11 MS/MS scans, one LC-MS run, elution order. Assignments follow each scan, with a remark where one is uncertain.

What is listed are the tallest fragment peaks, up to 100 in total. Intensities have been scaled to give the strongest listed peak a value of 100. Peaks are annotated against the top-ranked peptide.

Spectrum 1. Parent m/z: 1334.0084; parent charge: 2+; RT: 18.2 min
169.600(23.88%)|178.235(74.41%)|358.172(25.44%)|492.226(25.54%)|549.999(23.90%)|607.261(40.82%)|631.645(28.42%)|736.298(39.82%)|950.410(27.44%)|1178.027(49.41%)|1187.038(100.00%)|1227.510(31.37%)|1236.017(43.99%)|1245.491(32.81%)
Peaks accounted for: nothing assigned
Putative peptide: no confident match

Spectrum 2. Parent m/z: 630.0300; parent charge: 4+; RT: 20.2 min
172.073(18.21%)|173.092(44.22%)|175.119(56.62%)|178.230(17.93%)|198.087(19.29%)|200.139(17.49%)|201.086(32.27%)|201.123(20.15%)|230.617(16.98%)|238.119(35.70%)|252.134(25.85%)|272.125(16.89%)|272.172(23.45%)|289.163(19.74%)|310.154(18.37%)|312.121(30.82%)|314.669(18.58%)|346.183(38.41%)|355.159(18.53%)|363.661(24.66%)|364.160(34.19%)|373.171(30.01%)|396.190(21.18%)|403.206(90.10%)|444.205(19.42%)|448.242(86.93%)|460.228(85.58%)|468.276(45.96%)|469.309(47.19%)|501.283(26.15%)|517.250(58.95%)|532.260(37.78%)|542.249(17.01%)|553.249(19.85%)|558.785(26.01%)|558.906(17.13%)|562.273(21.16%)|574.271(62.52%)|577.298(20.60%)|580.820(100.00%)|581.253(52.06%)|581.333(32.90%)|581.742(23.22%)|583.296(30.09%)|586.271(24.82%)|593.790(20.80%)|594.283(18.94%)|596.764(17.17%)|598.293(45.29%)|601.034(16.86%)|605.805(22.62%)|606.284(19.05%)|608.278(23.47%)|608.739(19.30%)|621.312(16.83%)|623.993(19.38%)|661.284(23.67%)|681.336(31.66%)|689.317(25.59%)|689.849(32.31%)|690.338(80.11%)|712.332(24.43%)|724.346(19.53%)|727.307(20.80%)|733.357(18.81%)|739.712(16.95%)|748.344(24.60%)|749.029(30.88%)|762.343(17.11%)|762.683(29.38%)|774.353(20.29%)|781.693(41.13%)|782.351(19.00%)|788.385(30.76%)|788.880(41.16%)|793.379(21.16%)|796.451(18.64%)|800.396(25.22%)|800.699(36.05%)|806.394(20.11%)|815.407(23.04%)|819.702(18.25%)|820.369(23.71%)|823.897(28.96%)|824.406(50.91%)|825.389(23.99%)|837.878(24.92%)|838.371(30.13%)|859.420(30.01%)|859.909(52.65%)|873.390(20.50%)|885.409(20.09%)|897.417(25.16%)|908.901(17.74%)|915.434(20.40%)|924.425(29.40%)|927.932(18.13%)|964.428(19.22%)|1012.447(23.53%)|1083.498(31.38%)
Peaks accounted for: 175.119 = y1 +R; 289.163 = y3 +GG; 346.183 = y4 +G; 403.206 = y5 +G; 460.228 = y6 +G; 230.617 = y6++; 517.250 = y7 +G; 574.271 = y8 +G
Putative peptide: AHS[Phospho]C[Carbamidomethyl]RWRFPARPGTT[Phospho]GGGGGGGR as its M+2 isotope
Estimated confidence: 40%
Not ruled out: AHS[Phospho]C[Carbamidomethyl]RWRFPARPGT[Phospho]TGGGGGGGR as its M+2 isotope (35%); AHSC[Carbamidomethyl]RWRFPARPGT[Phospho]T[Phospho]GGGGGGGR as its M+2 isotope (10%)

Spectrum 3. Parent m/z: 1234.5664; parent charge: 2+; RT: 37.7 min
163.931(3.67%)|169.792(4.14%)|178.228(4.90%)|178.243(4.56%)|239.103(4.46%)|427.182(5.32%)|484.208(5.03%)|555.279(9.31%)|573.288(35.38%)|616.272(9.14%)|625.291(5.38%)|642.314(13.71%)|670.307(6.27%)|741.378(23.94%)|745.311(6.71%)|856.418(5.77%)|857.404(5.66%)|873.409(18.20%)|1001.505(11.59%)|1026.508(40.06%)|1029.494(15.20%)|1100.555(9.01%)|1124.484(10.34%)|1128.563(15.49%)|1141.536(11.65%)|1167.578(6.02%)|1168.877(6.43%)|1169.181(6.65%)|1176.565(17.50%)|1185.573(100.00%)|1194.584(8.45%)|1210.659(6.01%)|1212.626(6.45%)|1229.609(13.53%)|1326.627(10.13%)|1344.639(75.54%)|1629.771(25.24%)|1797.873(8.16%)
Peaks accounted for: 573.288 = y5; 1124.484 = y10; 616.272 = b6; 745.311 = b7 +E; 873.409 = b8 +K; 1029.494 = b10 +GV; 1128.563 = b11 +V; 1229.609 = b12 +T; 1344.639 = b13 +N[Deamidated]; 1629.771 = b16 +GLD; 555.279 = y5-H2O; 642.314 = y6-H3PO4; 741.378 = y7-H3PO4; 1026.508 = y10-H3PO4; 1141.536 = y11-H3PO4; 1326.627 = b13-H2O; 1797.873 = b18-H3PO4; 1001.505 = a10; 1185.573 = p-H3PO4++; 427.182 = PAEE internal
Putative peptide: GSGREEEKGVVTN[Deamidated]GLDVS[Phospho]PAEEK
Estimated confidence: 90%

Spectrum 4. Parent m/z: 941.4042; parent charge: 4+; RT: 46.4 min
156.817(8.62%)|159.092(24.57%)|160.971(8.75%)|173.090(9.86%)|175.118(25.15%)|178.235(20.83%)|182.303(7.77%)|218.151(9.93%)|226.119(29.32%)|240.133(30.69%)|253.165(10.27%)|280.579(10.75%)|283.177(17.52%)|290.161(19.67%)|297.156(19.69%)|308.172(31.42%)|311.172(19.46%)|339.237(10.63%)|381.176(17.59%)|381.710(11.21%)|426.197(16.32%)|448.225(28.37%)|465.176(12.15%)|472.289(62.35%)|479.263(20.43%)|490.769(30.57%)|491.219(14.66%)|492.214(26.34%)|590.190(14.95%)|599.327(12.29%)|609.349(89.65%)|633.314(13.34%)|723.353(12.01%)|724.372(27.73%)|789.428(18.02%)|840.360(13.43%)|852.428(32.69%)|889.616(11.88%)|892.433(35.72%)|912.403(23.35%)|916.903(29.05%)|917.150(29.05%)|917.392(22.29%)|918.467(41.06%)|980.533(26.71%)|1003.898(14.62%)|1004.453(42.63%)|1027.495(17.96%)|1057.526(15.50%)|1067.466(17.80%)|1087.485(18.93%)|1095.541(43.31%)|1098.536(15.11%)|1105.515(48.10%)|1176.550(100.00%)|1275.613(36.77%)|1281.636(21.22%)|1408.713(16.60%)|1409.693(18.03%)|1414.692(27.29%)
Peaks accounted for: 175.118 = y1 +R; 472.289 = y4 +PIS; 609.349 = y5 +H; 724.372 = y6 +D; 852.428 = y7 +Q; 980.533 = y8 +K; 490.769 = y8++; 1095.541 = y9 +D; 1281.636 = y10 +W; 308.172 = b3 +IGH; 633.314 = b6 +HST; 290.161 = b3-H2O; 1003.898 = b18-H3PO4++; 465.176 = YWD internal; 159.092 = Imm-W
Putative peptide: IGHHSTS[Phospho]DDSSAYRS[Phospho]VDEVNYWDKQDHPISR as its M+1 isotope
Estimated confidence: 10%
Not ruled out: IGHHSTS[Phospho]DDS[Phospho]SAYRSVDEVNYWDKQDHPISR as its M+1 isotope (10%); IGHHSTS[Phospho]DDSS[Phospho]AYRSVDEVNYWDKQDHPISR as its M+1 isotope (10%); IGHHSTSDDS[Phospho]SAYRS[Phospho]VDEVNYWDKQDHPISR as its M+1 isotope (5%)

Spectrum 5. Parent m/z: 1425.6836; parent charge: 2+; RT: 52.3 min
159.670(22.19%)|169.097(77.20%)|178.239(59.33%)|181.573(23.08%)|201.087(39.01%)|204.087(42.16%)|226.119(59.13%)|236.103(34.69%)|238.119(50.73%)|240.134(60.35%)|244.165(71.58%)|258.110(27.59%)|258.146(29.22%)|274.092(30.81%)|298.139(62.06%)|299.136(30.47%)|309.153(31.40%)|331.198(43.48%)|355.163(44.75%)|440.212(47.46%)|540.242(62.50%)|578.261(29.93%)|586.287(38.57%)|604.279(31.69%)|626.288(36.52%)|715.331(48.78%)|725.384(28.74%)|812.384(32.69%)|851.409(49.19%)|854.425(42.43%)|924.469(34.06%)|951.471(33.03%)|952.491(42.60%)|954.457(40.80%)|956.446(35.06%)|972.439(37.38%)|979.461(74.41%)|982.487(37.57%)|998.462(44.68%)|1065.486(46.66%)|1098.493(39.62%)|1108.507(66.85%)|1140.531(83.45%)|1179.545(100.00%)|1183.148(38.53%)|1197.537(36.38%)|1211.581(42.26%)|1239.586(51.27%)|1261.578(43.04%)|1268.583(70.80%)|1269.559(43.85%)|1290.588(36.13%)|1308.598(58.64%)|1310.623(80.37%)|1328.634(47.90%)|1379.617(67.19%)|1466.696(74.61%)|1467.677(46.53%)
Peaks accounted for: 258.110 = b3 +GEA; 715.331 = b7; 812.384 = b8 +P; 1239.586 = b13; 1310.623 = b14 +A; 1197.537 = b25-NH3++
Putative peptide: GEATAERPGEAAVASSPSKANGQEN[Deamidated]GHVK
Estimated confidence: 55%
Not ruled out: GEATAERPGEAAVASSPSKAN[Deamidated]GQENGHVK (15%); GEATAERPGEAAVASSPSKANGQ[Deamidated]ENGHVK (10%)

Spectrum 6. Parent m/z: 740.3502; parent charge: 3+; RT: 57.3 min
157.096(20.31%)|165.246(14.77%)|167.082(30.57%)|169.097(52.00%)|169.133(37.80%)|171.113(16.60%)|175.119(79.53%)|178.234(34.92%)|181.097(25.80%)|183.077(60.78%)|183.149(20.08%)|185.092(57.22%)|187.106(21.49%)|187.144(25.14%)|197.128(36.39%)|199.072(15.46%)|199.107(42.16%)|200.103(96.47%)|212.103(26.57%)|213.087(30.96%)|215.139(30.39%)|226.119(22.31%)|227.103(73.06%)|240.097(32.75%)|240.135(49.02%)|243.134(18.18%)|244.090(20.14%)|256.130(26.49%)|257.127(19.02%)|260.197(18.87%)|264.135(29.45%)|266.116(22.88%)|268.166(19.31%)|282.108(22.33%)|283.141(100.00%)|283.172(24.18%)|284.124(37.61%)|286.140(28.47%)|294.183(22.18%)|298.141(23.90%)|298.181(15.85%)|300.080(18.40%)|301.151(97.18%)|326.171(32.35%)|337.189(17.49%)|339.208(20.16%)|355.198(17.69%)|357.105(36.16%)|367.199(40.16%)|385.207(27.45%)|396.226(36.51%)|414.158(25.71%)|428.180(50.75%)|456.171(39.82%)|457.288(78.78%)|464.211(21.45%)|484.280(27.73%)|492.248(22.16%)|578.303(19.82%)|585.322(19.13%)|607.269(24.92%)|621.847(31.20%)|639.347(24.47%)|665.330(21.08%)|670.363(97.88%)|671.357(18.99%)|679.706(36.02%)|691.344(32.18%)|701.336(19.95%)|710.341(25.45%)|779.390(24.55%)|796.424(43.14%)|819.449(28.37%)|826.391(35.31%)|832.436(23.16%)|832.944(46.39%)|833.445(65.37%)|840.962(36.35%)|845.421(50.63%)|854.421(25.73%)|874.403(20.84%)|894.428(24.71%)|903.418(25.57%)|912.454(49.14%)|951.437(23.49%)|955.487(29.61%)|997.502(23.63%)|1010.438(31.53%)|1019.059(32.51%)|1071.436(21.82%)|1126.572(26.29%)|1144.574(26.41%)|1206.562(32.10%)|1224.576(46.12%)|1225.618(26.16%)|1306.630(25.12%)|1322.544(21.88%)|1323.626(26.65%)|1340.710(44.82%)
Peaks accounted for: nothing assigned
Putative peptide: unknown

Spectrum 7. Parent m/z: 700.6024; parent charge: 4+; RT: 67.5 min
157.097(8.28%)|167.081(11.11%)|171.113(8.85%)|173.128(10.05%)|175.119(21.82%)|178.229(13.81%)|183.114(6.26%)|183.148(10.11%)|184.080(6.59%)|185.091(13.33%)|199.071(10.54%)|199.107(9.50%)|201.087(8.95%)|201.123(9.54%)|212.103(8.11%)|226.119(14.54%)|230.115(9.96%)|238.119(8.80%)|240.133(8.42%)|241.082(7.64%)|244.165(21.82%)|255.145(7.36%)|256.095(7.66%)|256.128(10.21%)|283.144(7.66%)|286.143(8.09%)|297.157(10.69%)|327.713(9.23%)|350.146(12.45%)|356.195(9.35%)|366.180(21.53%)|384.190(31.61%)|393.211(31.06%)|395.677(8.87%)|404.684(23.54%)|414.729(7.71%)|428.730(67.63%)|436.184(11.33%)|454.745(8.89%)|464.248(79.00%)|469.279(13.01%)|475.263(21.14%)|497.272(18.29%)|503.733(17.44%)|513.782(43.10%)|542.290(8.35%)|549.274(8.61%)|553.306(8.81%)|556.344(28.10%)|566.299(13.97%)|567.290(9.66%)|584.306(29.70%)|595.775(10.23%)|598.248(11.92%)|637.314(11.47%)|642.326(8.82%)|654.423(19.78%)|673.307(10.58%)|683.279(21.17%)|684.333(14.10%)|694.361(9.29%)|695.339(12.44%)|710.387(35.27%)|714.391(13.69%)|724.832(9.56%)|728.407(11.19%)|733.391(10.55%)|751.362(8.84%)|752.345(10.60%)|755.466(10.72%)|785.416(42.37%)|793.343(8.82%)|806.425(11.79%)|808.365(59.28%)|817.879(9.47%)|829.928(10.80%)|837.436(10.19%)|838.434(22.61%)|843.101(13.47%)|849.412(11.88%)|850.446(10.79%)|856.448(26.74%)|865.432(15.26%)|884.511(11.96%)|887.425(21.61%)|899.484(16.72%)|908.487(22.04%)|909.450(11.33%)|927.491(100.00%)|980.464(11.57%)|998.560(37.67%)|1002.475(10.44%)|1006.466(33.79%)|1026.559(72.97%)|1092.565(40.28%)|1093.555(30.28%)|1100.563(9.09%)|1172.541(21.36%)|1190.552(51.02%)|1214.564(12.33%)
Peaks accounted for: nothing assigned
Putative peptide: none found

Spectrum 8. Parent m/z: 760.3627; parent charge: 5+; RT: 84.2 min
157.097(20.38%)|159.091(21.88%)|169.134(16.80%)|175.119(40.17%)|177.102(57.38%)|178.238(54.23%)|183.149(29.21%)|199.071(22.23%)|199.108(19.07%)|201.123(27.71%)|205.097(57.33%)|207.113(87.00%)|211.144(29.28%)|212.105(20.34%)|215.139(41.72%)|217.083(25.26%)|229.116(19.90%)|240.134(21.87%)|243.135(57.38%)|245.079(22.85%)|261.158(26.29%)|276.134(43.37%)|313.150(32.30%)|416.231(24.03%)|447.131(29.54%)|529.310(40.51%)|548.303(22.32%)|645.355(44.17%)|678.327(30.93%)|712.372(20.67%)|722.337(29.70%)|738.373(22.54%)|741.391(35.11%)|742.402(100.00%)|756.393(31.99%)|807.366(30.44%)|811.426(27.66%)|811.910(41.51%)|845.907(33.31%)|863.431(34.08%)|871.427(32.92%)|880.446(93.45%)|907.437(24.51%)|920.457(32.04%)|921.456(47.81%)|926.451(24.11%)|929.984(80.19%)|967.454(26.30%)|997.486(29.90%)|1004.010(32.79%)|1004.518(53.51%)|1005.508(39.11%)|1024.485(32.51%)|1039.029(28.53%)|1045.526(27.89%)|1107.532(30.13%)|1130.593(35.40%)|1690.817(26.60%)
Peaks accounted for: 261.158 = y2 +NK; 548.303 = y5 +SSL; 645.355 = y6 +P; 742.402 = y7 +P; 997.486 = y27+++; 243.135 = b2 +IE; 807.366 = b7; 920.457 = b8 +I; 1130.593 = b10 +PL; 811.426 = y8-H3PO4; 1005.508 = y19-H3PO4++; 215.139 = a2; 313.150 = SQP internal; 921.456 = b8 13C
Putative peptide: IEDSQPHIPLIDDTDLEEDAALKQNSS[Phospho]PPSSLNK as its M+1 isotope
Estimated confidence: 80%
Not ruled out: IEDSQPHIPLIDDTDLEEDAALKQNS[Phospho]SPPSSLNK as its M+1 isotope (5%)

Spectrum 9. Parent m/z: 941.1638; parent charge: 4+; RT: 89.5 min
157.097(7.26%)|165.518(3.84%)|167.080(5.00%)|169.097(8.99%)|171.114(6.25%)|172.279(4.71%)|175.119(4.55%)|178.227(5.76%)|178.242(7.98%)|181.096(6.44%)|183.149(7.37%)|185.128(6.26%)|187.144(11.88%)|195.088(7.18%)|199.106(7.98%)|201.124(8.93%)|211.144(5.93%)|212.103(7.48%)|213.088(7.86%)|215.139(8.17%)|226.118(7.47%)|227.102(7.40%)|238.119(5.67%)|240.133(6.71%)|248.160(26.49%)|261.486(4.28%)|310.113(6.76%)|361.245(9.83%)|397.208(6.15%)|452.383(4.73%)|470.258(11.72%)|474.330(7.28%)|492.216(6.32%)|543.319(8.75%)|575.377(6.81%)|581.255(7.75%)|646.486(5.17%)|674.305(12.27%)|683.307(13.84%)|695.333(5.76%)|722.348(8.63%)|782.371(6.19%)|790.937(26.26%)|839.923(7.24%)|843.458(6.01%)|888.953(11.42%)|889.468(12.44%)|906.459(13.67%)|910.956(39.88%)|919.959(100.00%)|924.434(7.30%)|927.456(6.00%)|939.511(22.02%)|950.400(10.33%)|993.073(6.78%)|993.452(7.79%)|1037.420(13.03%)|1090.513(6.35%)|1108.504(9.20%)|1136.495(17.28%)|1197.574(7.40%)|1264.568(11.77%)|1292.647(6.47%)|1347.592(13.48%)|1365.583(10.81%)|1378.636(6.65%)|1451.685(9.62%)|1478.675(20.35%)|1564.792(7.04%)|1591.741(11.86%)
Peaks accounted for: nothing assigned
Putative peptide: no confident match

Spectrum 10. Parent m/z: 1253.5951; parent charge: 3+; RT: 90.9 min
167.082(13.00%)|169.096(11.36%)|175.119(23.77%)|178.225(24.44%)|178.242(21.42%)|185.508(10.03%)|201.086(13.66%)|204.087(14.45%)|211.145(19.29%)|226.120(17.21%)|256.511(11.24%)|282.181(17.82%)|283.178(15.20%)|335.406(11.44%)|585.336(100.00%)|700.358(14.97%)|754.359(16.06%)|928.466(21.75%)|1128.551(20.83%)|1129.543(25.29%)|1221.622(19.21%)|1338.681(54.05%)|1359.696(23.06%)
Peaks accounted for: 175.119 = y1 +R; 585.336 = y5; 700.358 = y6 +D; 928.466 = y8 +DI; 1128.551 = y10 +AE; 1338.681 = y12 +PL; 201.086 = b2 +AE; 169.096 = AP internal; 211.145 = PL internal; 226.120 = PAG internal; 282.181 = PLA internal
Putative peptide: AEPT[Phospho]PLASSAPPAGSLYSSPVN[Deamidated]SSAPLAEDIDPELAR
Estimated confidence: 25%
Not ruled out: AEPTPLASSAPPAGSLYSS[Phospho]PVNSSAPLAEDIDPELAR as its M+1 isotope (10%); AEPT[Phospho]PLASSAPPAGSLYSSPVNSSAPLAEDIDPELAR as its M+1 isotope (5%)

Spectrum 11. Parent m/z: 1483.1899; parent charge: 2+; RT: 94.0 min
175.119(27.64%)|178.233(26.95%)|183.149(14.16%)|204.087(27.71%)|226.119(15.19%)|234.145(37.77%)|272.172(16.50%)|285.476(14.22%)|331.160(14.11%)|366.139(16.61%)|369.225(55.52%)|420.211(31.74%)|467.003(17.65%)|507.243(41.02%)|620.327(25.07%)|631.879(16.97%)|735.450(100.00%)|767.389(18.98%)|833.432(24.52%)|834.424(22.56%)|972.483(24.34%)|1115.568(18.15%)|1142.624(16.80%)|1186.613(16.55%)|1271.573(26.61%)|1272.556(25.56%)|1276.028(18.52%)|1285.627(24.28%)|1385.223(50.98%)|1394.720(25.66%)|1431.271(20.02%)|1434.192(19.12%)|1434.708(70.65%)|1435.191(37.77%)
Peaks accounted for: 234.145 = y2 +SK; 420.211 = y4 +AD; 507.243 = y5 +S; 620.327 = y6 +L; 767.389 = y7 +F; 1271.573 = y11; 833.432 = b7; 331.160 = y3-H2O; 735.450 = b7-H3PO4
Putative peptide: VLSPLRS[Phospho]PPLLGSES[Phospho]PYEDFLSADSK as its M+1 isotope
Estimated confidence: 55%
Not ruled out: VLS[Phospho]PLRSPPLLGSES[Phospho]PYEDFLSADSK as its M+1 isotope (20%); VLSPLRS[Phospho]PPLLGS[Phospho]ESPYEDFLSADSK as its M+1 isotope (10%)

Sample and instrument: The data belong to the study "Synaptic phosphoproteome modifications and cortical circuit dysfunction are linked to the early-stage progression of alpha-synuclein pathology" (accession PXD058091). The sample was obtained from Mus musculus. Experimental condition: strain: C57; material: sensorimotor cortex homogenate; treatment: alpha-synuclein preformed fibrils; time: 3 months post-injection; extract: phosphopeptide enrichment (PolyMAC). Cleaved with trypsin. MS2 spectra: HCD, acquired on Orbitrap Fusion Lumos.